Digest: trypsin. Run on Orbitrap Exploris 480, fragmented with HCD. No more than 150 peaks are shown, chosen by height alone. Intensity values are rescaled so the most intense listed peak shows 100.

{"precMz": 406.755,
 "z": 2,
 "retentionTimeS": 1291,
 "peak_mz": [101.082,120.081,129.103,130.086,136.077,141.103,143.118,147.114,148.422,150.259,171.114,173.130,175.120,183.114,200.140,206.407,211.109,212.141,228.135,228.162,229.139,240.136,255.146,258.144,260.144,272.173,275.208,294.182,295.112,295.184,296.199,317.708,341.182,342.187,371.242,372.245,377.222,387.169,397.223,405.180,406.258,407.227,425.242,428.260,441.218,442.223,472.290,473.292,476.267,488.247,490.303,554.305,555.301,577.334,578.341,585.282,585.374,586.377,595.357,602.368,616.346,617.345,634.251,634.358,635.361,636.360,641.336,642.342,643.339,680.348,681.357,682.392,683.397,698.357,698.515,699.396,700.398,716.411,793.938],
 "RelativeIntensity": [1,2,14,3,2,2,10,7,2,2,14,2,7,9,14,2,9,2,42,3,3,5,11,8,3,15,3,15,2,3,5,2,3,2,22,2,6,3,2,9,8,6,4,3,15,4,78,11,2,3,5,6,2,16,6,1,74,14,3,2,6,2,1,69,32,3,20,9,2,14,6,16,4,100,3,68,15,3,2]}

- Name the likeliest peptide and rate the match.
  INITVPR
Match confidence: 99%

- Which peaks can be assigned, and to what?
  472.290 = y4, 585.374 = y5, 228.135 = b2, 371.242 = y3, 682.392 = y6-NH3, 272.173 = y2, 200.140 = a2, 586.377 = y5 13C, 473.292 = y4 13C, 255.146 = y2-NH3, 211.109 = b2-NH3, 175.120 = y1, 683.397 = y6-NH3 13C, 425.242 = b4-NH3, 229.139 = b2 13C, 372.245 = y3 13C
Another precursor seems to contribute: IGSLM(ox)FK, charge 2, m/z 406.23; its peaks: 147.114 = y1, 171.114 = b2, 258.144 = b3, 294.182 = y2, 441.218 = y3, 554.305 = y4, 641.336 = y5, 698.357 = y6